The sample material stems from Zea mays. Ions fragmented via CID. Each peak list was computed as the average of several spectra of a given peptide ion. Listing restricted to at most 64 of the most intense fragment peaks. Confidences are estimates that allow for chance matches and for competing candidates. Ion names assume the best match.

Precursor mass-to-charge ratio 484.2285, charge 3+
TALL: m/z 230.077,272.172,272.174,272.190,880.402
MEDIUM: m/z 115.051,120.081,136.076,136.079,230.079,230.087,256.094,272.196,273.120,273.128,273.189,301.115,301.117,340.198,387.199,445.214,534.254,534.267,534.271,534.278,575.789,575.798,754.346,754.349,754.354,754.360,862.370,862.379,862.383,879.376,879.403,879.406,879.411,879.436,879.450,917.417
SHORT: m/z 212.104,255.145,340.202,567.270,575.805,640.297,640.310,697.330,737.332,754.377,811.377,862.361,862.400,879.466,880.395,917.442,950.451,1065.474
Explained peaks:
b2: 115.051
imm F: 120.081
imm Y: 136.076
b3: 230.077
y2-NH3: 255.145
y2: 272.172
a4: 273.120
b4: 301.115
internal PNK: 340.198
y3: 387.199
y4: 534.267
y9-NH3(2+): 567.270
y9(2+): 575.789
b7: 640.310
y5: 697.330
b8-NH3: 737.332
b8: 754.349
y6: 811.377
b9: 917.417
Potential peptides:
#1 GGDAPNKNYFDPR [99%]
Modifications: none
Elemental formula: C63H91N19O21
Cleavages seen: 8 of 12
Residues the ladder does not order: P5-K7, P12-R13